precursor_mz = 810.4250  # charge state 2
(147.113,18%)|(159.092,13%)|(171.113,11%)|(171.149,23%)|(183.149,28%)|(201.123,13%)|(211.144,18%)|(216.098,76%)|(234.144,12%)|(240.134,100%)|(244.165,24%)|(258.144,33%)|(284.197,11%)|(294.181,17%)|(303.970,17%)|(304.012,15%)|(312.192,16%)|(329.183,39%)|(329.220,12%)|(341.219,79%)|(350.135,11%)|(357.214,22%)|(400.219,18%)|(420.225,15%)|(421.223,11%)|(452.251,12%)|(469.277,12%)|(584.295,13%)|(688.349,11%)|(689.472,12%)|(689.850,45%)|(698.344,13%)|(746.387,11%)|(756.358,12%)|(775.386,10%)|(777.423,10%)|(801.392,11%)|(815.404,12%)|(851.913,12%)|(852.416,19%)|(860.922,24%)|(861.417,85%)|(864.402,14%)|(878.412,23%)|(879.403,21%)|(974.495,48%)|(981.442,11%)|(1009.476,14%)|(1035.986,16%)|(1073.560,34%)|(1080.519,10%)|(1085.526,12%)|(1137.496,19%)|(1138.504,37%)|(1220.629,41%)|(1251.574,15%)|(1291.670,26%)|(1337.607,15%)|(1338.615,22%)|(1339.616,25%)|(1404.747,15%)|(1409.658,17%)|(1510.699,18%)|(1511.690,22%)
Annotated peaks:
- y1+ +K, 147.113
- y2+ +P, 244.165
- y3+ +P, 341.219
- y4+ +Q, 469.277
- y5+ +D, 584.295
- y6+ +N, 698.344
- y7+ +Y, 861.417
- y8+ +L, 974.495
- y9+ +V, 1073.560
- y10+ +F, 1220.629
- y11+ +A, 1291.670
- y12+ +L, 1404.747
- b2+ +SQ, 216.098
- b3+ +L, 329.183
- b4+ +A, 400.219
- y4-NH3+, 452.251
Peptide call: SQLAFVLYNDQPPK (prob. 99%)
Elemental formula: C75H114N18O22; Explained intensity: 38%; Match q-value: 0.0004; From protein: Deoxyribonuclease-2-alpha (DNASE2, P56541); Position in protein: 91-104; Species: Bos taurus; Measured neutral mass: 1618.835 Da; Order not fixed by the main ion series: S1-Q2

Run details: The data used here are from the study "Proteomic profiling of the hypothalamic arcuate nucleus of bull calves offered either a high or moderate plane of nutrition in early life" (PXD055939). The biological material was derived from Bos taurus. The sample: material: hypothalamic arcuate nucleus. enzyme=trypsin. Spectra were acquired by HCD fragmentation; the instrument was Q Exactive HF.